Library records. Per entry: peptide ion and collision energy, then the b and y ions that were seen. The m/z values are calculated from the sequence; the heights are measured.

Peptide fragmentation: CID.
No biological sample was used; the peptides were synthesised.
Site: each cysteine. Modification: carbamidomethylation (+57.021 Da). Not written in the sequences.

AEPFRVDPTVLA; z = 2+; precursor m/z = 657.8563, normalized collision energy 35
203.139,7 (y2+)
298.140,1 (b3+)
456.732,6 (b8++)
500.308,12 (y5+)
507.256,2 (b9++)
556.790,57 (b10++)
557.816,34 (y10++)
601.309,5 (b5+)
613.332,100 (b11++)
615.335,6 (y6+)
622.338,4 (y11++)
700.378,4 (b6+)
714.403,2 (y7+)
815.405,13 (b7+)
912.457,3 (b8+)
1013.505,3 (b9+)
1112.573,32 (b10+)
1114.625,11 (y10+)

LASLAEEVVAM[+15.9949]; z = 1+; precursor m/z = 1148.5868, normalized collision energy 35
435.227,2 (y4+)
564.270,4 (y5+)
585.324,3 (b6+)
693.312,4 (y6+)
714.367,11 (b7+)
764.349,3 (y7+)
813.435,62 (b8+)
877.434,2 (y8+)
912.504,100 (b9+)
964.466,7 (y9+)
983.541,81 (b10+)

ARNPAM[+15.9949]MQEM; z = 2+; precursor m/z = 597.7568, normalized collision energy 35
228.146,100 (b2+)
329.160,100 (b6++)
394.681,15 (b7++)
458.710,15 (b8++)
510.278,15 (b5+)
523.231,85 (b9++)
538.200,15 (y4+)
562.238,8 (y9++)
657.314,23 (b6+)
788.354,15 (b7+)
916.413,31 (b8+)
967.368,8 (y8+)

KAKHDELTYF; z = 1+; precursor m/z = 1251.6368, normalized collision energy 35
465.293,3 (b4+)
580.320,17 (b5+)
709.363,14 (b6+)
787.351,3 (y6+)
822.447,37 (b7+)
923.495,34 (b8+)
924.410,100 (y7+)
1052.505,14 (y8+)
1086.558,51 (b9+)
1123.542,3 (y9+)

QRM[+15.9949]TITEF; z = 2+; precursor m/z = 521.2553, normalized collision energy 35
166.086,35 (y1+)
267.129,5 (b4++)
285.167,5 (b2+)
295.129,12 (y2+)
374.195,27 (b6++)
396.177,40 (y3+)
432.202,5 (b3+)
438.716,100 (b7++)
457.226,5 (y7++)
509.261,12 (y4+)
533.250,5 (b4+)
610.308,5 (y5+)
646.334,62 (b5+)
747.382,43 (b6+)
757.344,5 (y6+)
876.424,52 (b7+)
913.445,5 (y7+)

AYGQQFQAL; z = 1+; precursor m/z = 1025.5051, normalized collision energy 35
420.188,2 (b4+)
478.266,2 (y4+)
548.246,11 (b5+)
606.325,4 (y5+)
695.315,21 (b6+)
734.383,3 (y6+)
791.405,11 (y7+)
823.373,47 (b7+)
894.410,100 (b8+)
954.468,4 (y8+)

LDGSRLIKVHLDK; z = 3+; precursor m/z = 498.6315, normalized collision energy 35
147.113,2 (y1+)
229.118,7 (b2+)
256.645,2 (y4++)
262.140,3 (y2+)
306.179,4 (y5++)
321.682,2 (b6++)
370.227,4 (y6++)
373.172,1 (b4+)
375.224,10 (y3+)
378.224,4 (b7++)
442.272,3 (b8++)
483.311,33 (y8++)
491.806,13 (b9++)
512.283,16 (y4+)
529.273,5 (b5+)
560.335,44 (b10++)
561.361,10 (y9++)
604.877,7 (y10++)
611.351,13 (y5+)
616.877,23 (b11++)
633.388,100 (y11++)
642.357,11 (b6+)
674.391,69 (b12++)
690.902,79 (y12++)
739.446,6 (y6+)
755.441,9 (b7+)
883.536,3 (b8+)

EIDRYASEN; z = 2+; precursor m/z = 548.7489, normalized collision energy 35
243.134,6 (b2+)
262.103,19 (y2+)
349.135,100 (y3+)
370.172,2 (y6++)
374.685,3 (b6++)
418.201,6 (b7++)
420.173,24 (y4+)
427.686,5 (y7++)
482.722,51 (b8++)
484.228,29 (y8++)
514.262,22 (b4+)
583.236,16 (y5+)
677.325,16 (b5+)
739.337,10 (y6+)
748.362,97 (b6+)
835.394,30 (b7+)
854.364,35 (y7+)
964.437,92 (b8+)
967.448,3 (y8+)

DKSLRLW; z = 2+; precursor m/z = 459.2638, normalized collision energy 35
205.097,11 (y1+)
244.129,14 (b2+)
318.181,5 (y2+)
331.161,6 (b3+)
357.219,5 (b6++)
401.750,62 (y6++)
444.245,6 (b4+)
474.282,7 (y3+)
587.366,26 (y4+)
600.346,4 (b5+)
674.398,100 (y5+)
713.430,12 (b6+)

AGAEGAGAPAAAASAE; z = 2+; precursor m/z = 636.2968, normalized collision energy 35
219.098,3 (y2+)
306.130,8 (y3+)
329.146,7 (b4+)
377.167,16 (y4+)
448.204,15 (y5+)
457.204,5 (b6+)
514.226,11 (b7+)
519.241,11 (y6+)
585.263,71 (b8+)
590.278,31 (y7+)
682.315,11 (b9+)
687.331,100 (y8+)
753.353,15 (b10+)
758.368,8 (y9+)
815.389,8 (y10+)
824.390,21 (b11+)
895.427,23 (b12+)
943.448,10 (y12+)
966.464,33 (b13+)
1053.496,18 (b14+)
1072.491,5 (y13+)
1124.533,15 (b15+)

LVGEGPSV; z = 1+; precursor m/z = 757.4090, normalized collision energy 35
302.171,20 (y3+)
359.193,34 (y4+)
399.224,5 (b4+)
456.245,6 (b5+)
488.235,10 (y5+)
545.257,100 (y6+)
553.298,4 (b6+)
640.330,14 (b7+)
644.325,6 (y7+)

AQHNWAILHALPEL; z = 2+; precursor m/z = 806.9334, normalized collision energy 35
261.145,3 (y2+)
337.162,1 (b3+)
358.197,43 (y3+)
396.734,1 (y7++)
451.205,2 (b4+)
467.748,1 (b8++)
471.281,7 (y4+)
488.795,2 (y9++)
536.278,4 (b9++)
542.318,2 (y5+)
571.796,9 (b10++)
581.835,1 (y10++)
628.338,16 (b11++)
637.284,3 (b5+)
676.865,7 (b12++)
679.377,9 (y6+)
707.385,24 (y12++)
708.321,12 (b6+)
741.386,16 (b13++)
771.415,8 (y13++)
792.461,12 (y7+)
821.405,7 (b7+)
905.545,5 (y8+)
934.489,8 (b8+)
976.583,7 (y9+)
1071.548,7 (b9+)
1142.585,12 (b10+)
1162.662,6 (y10+)
1255.669,100 (b11+)
1276.705,4 (y11+)
1413.764,3 (y12+)

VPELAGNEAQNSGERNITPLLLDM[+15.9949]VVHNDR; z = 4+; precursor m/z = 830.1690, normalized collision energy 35
326.171,4 (b3+)
404.189,4 (y3+)
439.255,4 (b4+)
443.714,2 (y7++)
510.292,6 (b5+)
541.248,11 (y4+)
567.314,2 (b6+)
614.311,4 (y10++)
640.316,11 (y5+)
641.347,8 (y16+++)
681.357,2 (b7+)
703.369,4 (y18+++)
719.380,8 (y12++)
732.379,6 (y19+++)
739.385,6 (y6+)
769.903,6 (y13++)
770.394,13 (y20+++)
776.871,4 (b15++)
810.399,9 (b8+)
813.080,15 (y21+++)
836.759,8 (y22+++)
879.773,13 (y23+++)
881.436,2 (b9+)
883.467,6 (y15++)
886.420,4 (y7+)
890.435,6 (b17++)
917.787,15 (y24+++)
936.795,77 (y25+++)
940.958,8 (b18++)
960.474,100 (y26+++)
961.517,28 (y16++)
972.162,13 (b27+++)
989.485,4 (b19++)
998.168,34 (y27+++)
1001.447,8 (y8+)
1009.495,2 (b10+)
1010.177,8 (b28+++)
1026.039,8 (y17++)
1041.182,47 (y28+++)
1046.027,6 (b20++)
1048.519,13 (b29+++)
1054.549,6 (y18++)
1073.533,13 (y29+++)
1102.569,6 (b21++)
1114.531,4 (y9+)
1123.538,2 (b11+)
1159.111,2 (b22++)
1216.624,4 (b23++)
1437.752,2 (y12+)